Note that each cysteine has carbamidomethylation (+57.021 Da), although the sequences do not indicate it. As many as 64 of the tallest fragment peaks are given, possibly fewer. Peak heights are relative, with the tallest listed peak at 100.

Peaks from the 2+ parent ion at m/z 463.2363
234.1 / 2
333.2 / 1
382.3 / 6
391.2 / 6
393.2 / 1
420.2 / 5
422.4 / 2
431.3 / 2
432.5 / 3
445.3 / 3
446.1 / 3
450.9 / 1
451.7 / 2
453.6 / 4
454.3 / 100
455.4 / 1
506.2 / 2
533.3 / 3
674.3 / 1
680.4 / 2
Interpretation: SGTM[Oxidation]ISVSK
Confidence in the match: 0.99
Competing matches: none
Formula: C37H68N10O15S | Calculated monoisotopic mass: 924.4586 Da | Precursor error: -0.6 ppm | Explained intensity: 85% | Backbone bonds with an ion: 6 of 8 | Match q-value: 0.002
Ions assigned: y2 at 234.1 | y3 at 333.2 | y4 at 420.2 | y5 at 533.3 | y6 at 680.4 | y7 2+ at 391.2 | b5 at 506.2 | y7-H2O 2+ at 382.3 | b7-H2O at 674.3 | precursor-H2O 2+ at 454.3

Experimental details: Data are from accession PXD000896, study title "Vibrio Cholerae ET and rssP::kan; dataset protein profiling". Sample: Vibrio cholerae. Sample conditions: strain: N16961 (El Tor O1); material: culture supernatant; genotype: rssP::kan (rhombosortase VC1981 insertion mutant); medium: LB broth; fraction: gel segment 10. The peptides result from digestion with trypsin. MS used: LTQ Orbitrap Velos. Fragment tolerance: 0.5 m/z.